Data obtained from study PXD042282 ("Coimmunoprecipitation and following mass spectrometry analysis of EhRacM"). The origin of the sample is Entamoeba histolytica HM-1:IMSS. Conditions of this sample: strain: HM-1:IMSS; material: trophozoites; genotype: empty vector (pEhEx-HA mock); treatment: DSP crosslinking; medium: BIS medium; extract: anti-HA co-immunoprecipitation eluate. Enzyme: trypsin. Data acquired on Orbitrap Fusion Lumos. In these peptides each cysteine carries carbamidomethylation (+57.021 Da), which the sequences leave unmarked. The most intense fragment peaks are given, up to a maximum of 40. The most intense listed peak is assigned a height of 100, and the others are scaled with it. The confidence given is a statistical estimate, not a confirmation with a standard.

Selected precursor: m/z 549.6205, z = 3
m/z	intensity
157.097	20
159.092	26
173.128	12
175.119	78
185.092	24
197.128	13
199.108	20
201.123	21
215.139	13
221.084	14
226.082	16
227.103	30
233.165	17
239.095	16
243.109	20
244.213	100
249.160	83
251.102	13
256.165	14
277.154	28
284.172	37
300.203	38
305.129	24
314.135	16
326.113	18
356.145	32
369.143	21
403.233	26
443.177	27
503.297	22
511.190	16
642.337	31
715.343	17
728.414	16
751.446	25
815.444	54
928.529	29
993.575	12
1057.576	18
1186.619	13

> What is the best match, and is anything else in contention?
1. IYSPEEISAM[+15.9949]IIHK (very high)

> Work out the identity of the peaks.
a2 249.160; b2 277.154; y2 284.172; internal SPE 314.135; internal PEE 356.145; internal SPEE 443.177; y11^2+ 642.337; y6 728.414; y7-64 751.446; y7 815.444; y8 928.529; y9-64 993.575; y9 1057.576; y10 1186.619

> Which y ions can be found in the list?
y2, y6, y7, y8, y9, y10 and y11.